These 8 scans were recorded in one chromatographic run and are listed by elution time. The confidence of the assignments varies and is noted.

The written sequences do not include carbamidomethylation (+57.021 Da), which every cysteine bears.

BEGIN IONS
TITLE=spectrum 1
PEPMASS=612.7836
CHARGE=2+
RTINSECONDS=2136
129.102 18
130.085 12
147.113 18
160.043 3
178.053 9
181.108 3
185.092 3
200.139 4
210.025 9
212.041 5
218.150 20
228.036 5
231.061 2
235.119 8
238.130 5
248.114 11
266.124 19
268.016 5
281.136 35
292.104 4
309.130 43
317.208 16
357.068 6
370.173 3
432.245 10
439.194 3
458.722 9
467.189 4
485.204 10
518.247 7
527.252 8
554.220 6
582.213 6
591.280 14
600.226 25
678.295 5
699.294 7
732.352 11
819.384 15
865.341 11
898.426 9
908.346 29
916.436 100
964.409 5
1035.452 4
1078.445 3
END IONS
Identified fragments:
- 129.102: y1-18
- 130.085: y1-17
- 147.113: y1
- 185.092: int(PS)
- 200.139: y2-18
- 218.150: y2
- 231.061: int(DD)
- 235.119: int(HP)
- 281.136: a3
- 309.130: b3
- 370.173: int(PSGGA)
- 432.245: y4
- 458.722: y10^2
- 518.247: y11-18^2
- 527.252: y11^2
- 678.295: b8
- 732.352: y8
- 819.384: y9
- 898.426: y10-18
- 908.346: b10
- 916.436: y10
- 1078.445: b12
Sequence: (carb)-GAHPSGGADDVAK
Confidence: 85%

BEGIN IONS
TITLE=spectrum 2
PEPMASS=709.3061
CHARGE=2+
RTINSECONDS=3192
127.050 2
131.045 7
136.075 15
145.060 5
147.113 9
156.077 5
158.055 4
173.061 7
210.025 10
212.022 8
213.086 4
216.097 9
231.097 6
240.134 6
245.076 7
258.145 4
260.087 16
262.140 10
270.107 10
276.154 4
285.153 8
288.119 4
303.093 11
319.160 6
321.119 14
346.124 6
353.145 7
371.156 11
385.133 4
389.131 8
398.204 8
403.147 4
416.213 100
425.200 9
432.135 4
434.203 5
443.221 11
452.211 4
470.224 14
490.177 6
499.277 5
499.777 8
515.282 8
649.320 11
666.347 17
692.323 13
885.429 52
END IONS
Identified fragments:
- 127.050: int(GS-18)
- 131.045: b1
- 145.060: int(GS)
- 147.113: y1
- 213.086: int(ET-18)
- 231.097: int(ET)
- 245.076: int(DE)
- 262.140: y2
- 270.107: int(PGD)
- 303.093: b3
- 319.160: y3
- 346.124: int(DET)
- 371.156: int(PGSE)
- 398.204: y4-18
- 403.147: int(GDET)
- 416.213: y4
- 432.135: b4
- 443.221: y9^2
- 470.224: int(PGSEV)
- 515.282: y5
- 885.429: y9
Sequence: (carb)-SGDETPGSEVPGDK
Confidence: 65%

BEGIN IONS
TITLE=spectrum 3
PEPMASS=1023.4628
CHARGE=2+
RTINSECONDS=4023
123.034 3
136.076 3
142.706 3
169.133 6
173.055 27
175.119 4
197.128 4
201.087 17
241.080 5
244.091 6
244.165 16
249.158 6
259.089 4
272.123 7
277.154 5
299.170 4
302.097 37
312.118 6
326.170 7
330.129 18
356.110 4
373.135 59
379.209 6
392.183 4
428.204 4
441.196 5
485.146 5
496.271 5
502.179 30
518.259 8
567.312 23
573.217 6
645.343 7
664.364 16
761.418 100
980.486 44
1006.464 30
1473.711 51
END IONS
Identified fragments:
- 169.133: int(PV-28)
- 173.055: b1
- 197.128: int(PV)
- 201.087: int(EA)
- 244.165: y2
- 272.123: int(AEA)
- 302.097: b2
- 312.118: int(EAE-18)
- 326.170: int(PVE)
- 330.129: int(EAE)
- 373.135: b3
- 441.196: int(PVED)
- 502.179: b4
- 518.259: int(PPPPE)
- 567.312: y5
- 573.217: b5
- 664.364: y6
- 761.418: y7
- 1473.711: y14
Sequence: (carb)-EEAEAPVEDGSQPPPPEPK
Confidence: 90%

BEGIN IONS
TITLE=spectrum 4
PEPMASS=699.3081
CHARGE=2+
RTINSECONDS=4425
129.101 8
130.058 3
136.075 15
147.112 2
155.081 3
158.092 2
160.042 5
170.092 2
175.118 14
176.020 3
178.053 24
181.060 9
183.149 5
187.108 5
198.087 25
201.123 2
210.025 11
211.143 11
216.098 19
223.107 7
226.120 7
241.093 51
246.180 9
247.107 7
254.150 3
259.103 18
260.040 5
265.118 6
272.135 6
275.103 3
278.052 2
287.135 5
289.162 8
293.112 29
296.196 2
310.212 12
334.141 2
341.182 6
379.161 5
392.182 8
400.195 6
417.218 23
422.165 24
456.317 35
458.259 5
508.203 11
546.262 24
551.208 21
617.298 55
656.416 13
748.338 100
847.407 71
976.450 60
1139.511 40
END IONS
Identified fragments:
- 136.075: imm(Y)
- 158.092: y1-17
- 175.118: y1
- 241.093: b2-18
- 259.103: b2
- 265.118: int(YE-28)
- 272.135: y2-17
- 275.103: int(YE-18)
- 289.162: y2
- 293.112: int(YE)
- 392.182: int(YEV)
- 400.195: y3-17
- 417.218: y3
- 422.165: b3
- 546.262: y4
- 551.208: b4
- 617.298: y5
- 748.338: y6
- 847.407: y7
- 976.450: y8
- 1139.511: y9
Sequence: (carb)-SQYEVMAEQNR
Confidence: 90%

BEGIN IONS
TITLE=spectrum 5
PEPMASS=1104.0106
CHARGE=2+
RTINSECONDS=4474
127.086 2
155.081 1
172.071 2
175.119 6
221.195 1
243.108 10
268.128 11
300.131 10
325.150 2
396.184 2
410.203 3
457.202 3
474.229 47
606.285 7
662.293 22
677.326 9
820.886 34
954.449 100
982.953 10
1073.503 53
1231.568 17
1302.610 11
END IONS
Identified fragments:
- 175.119: y1
- 268.128: int(GPP(ox))
- 325.150: int(GPP(ox)G)
- 396.184: int(QGPP(ox))
- 457.202: b6
- 474.229: y4
- 662.293: y6
- 1073.503: y10
Sequence: GASGP(ox)AGPP(ox)GAQGPP(ox)GLQGMP(ox)GER
Confidence: 25%
Alternatives: GASGPAGP(ox)P(ox)GAQGPP(ox)GLQGMP(ox)GER (5%); GASGPAGPP(ox)GAQGP(ox)P(ox)GLQGMP(ox)GER (5%)
Positional isomers that this scan does not fully resolve.

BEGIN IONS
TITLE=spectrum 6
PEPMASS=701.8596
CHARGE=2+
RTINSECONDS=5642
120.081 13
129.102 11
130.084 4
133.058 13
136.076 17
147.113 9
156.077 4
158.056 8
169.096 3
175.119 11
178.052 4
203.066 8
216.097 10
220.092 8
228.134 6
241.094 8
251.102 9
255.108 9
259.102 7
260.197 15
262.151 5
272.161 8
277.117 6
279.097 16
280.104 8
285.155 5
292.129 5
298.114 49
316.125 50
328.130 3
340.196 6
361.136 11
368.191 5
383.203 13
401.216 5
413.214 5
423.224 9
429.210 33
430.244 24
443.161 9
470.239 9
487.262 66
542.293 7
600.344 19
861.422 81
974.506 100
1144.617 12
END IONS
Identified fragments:
- 158.056: b1
- 169.096: int(PA)
- 175.119: y1
- 241.094: b2-18
- 259.102: b2
- 262.151: y2
- 272.161: int(TGI)
- 298.114: b3-18
- 316.125: b3
- 401.216: a4
- 413.214: y4-17
- 429.210: b4
- 430.244: y4
- 470.239: y5-17
- 487.262: y5
- 542.293: b5
- 600.344: y6
- 861.422: y8
- 974.506: y9
- 1144.617: y11
Sequence: (carb)-NTGIICTIGPASR
Confidence: 90%

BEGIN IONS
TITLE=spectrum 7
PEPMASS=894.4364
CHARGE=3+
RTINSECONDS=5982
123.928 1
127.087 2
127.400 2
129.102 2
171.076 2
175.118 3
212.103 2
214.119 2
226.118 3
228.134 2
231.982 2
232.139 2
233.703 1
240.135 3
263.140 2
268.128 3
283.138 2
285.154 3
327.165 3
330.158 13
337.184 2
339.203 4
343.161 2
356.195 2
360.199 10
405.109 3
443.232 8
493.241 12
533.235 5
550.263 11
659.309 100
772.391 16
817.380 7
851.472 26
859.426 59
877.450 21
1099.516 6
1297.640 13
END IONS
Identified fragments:
- 171.076: int(P(ox)G)
- 175.118: y1
- 212.103: int(PN)
- 226.118: int(PQ)
- 232.139: y2
- 268.128: b3-18
- 283.138: int(GPQ)
- 285.154: int(NGL)
- 330.158: y6^2
- 343.161: b4
- 360.199: y3
- 493.241: int(PP(ox)GPQ)
- 550.263: int(PP(ox)GPQG)
- 659.309: y6
- 772.391: y7
- 817.380: b9-18
- 859.426: y8
- 1297.640: y13
Sequence: GDIGPP(ox)GPQGPP(ox)GPQGPNGLSIP(ox)GEQGR
Confidence: 30%

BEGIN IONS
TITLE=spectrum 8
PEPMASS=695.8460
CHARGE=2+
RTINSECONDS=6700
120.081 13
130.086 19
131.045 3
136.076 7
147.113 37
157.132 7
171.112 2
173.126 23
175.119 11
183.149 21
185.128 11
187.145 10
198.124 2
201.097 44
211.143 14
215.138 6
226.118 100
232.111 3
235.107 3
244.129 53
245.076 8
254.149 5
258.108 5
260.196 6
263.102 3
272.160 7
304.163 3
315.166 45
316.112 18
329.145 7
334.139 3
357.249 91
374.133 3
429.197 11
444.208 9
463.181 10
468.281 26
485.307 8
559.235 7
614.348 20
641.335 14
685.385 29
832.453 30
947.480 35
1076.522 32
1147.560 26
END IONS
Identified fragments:
- 120.081: imm(F)
- 130.086: y1-17
- 131.045: b1
- 147.113: y1
- 157.132: int(LA-28)
- 183.149: int(PI-28)
- 185.128: int(LA)
- 211.143: int(PI)
- 226.118: b2-18
- 235.107: int(DF-28)
- 244.129: b2
- 245.076: int(ED)
- 258.108: int(EQ)
- 260.196: y2
- 263.102: int(DF)
- 315.166: b3
- 316.112: int(AED)
- 329.145: int(AEQ)
- 334.139: int(DFA)
- 357.249: y3
- 429.197: int(LAED)
- 444.208: b4
- 463.181: int(AEDF)
- 468.281: y4-17
- 485.307: y4
- 559.235: b5
- 614.348: y5
- 685.385: y6
- 832.453: y7
- 947.480: y8
- 1076.522: y9
- 1147.560: y10
Sequence: (carb)-SLAEDFAEQPIK
Confidence: 90%

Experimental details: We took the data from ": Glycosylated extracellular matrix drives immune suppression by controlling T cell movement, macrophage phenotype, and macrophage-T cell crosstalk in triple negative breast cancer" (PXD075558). Derived from Homo sapiens. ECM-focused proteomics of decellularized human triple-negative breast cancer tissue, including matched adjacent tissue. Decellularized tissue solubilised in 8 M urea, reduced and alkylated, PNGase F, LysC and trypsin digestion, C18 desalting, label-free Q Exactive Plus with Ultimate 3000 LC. Proteins were digested with trypsin.